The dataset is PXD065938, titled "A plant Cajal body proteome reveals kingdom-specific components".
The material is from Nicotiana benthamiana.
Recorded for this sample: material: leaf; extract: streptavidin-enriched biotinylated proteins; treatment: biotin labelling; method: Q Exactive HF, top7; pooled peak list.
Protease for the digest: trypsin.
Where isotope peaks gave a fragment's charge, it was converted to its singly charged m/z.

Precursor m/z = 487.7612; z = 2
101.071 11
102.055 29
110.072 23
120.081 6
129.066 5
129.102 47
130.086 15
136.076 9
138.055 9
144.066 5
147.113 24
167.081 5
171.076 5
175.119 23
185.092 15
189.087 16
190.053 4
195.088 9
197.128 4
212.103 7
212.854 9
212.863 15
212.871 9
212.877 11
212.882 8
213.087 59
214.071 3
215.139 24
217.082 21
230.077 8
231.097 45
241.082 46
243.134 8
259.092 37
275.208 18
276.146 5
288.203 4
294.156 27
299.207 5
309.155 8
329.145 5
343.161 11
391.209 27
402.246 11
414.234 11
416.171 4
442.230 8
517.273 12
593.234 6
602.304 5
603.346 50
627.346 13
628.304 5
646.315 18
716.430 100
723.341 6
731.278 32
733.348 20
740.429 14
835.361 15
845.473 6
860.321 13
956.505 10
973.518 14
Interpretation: (ac)-SEIDNVKK (confidence 90%)
Modifications: acetylation on the N-terminus; Formula: C41H71N11O16; Explained intensity: 43%; Backbone bonds with an ion: 5 of 7
Fragment annotation: {"147.113": "y1", "275.208": "y2", "603.346": "y5", "716.430": "y6", "845.473": "y7", "259.092": "b2", "129.102": "y1-H2O", "130.086": "y1-NH3", "414.234": "y7-H2O(2+)", "241.082": "b2-H2O", "102.055": "a1", "231.097": "a2", "329.145": "int DNV", "343.161": "int IDN", "442.230": "int IDNV"}